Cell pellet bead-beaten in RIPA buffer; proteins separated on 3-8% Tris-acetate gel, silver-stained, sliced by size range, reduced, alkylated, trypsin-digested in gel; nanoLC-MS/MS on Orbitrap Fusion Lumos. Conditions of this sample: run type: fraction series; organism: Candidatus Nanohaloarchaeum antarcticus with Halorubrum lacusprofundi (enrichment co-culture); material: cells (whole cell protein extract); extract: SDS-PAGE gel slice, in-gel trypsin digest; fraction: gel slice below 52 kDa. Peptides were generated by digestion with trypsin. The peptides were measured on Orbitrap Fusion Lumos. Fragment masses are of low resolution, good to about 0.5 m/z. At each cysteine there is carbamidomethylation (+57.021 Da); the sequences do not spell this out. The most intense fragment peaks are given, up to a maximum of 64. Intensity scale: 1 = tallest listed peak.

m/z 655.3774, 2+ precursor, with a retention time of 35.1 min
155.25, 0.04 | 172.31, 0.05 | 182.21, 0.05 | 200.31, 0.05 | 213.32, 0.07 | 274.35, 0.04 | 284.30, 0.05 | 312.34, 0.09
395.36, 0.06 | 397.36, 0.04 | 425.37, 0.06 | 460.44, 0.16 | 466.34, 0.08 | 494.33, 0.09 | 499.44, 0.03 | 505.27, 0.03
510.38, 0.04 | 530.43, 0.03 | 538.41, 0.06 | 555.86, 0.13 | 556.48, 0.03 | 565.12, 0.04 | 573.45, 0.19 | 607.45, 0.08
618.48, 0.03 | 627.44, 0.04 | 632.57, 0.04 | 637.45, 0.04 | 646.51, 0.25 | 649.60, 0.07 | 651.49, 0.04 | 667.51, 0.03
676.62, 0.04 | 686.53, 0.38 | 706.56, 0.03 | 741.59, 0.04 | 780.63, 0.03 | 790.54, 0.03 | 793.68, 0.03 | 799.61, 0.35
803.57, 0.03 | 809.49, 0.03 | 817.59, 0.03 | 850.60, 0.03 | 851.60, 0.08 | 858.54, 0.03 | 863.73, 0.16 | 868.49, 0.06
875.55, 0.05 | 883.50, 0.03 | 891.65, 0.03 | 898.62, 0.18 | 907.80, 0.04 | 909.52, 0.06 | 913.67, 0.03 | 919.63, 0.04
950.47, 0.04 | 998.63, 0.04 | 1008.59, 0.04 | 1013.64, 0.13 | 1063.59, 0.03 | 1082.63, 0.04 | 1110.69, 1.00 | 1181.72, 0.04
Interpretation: QAPDVILIGEVR [99%]
Calculated monoisotopic mass: 1308.7402 Da
Precursor error: +0.1 ppm
Intensity explained: 61%
Backbone bonds with an ion: 9 of 11
Observed mass: 1308.740 Da
Annotation: [(1110.69, "y10"), (686.53, "y6"), (799.61, "y7"), (646.51, "precursor-H2O^2"), (573.45, "y5"), (898.62, "y8"), (460.44, "y4"), (1013.64, "y9"), (555.86, "y10^2"), (494.33, "b5-NH3"), (607.45, "b6-NH3"), (395.36, "b4-NH3"), (182.21, "b2-H2O"), (172.31, "a2"), (200.31, "b2"), (274.35, "y2"), (1181.72, "y11"), (850.60, "b8")]